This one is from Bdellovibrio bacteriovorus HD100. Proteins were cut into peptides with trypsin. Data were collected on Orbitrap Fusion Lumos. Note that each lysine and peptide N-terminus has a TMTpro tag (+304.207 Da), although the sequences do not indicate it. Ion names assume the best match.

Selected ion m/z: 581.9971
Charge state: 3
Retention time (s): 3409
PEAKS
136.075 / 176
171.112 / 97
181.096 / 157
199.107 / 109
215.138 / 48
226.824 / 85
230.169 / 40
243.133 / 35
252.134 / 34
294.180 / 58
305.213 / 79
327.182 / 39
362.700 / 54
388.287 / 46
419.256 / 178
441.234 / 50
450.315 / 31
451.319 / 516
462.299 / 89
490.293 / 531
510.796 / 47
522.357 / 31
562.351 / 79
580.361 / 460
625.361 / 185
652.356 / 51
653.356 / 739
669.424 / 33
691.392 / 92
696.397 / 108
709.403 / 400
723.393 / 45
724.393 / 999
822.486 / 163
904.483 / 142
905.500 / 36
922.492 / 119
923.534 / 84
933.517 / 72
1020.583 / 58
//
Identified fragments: b4 at 724.39 | b3 at 653.36 | b2 at 490.29 | y1 at 451.32 | y2 at 580.36 | y3 at 709.40 | a3 at 625.36 | b1 at 419.26 | immonium Y at 136.08 | y4 at 822.49 | int PT-H2O at 181.10 | b6-H2O at 904.48 | b6 at 922.49 | int PT at 199.11 | a4 at 696.40 | int PT-CO at 171.11 | y3-H2O at 691.39 | a2 at 462.30 | y5 at 923.53 | tag ion at 305.21 | y2-H2O at 562.35 | y6 at 1020.58 | int PTLE at 441.23 | int TL at 215.14 | y6++ at 510.80 | int LE at 243.13
Shortlist:
#1 NAYAPTLEEK 0.99
Calculated mass: 1742.9700 Da
Bonds covered: 9 of 9
Source protein: Uncharacterized protein (Bd0086, Q6MRJ3)
Organism: Bdellovibrio bacteriovorus
Precursor neutral mass: 1742.969 Da